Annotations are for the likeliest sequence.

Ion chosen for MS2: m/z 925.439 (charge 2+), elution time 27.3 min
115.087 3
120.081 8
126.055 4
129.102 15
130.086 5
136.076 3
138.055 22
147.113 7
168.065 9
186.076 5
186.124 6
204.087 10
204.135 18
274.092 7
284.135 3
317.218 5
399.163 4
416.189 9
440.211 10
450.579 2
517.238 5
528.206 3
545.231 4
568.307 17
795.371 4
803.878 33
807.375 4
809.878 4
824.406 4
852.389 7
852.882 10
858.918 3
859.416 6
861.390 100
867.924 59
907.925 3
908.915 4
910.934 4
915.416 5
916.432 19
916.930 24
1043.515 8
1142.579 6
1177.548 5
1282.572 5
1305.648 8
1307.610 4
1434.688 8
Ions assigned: no ion series assigned
ID: unknown
Neutral mass: 1848.863 Da

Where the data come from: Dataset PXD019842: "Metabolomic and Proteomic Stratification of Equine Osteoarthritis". The sample was obtained from Equus caballus. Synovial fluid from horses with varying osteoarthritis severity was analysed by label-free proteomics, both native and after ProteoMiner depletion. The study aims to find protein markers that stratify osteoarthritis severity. Sample details: material: synovial fluid; extract: ProteoMiner depleted. Digest: trypsin. Source instrument: Q Exactive.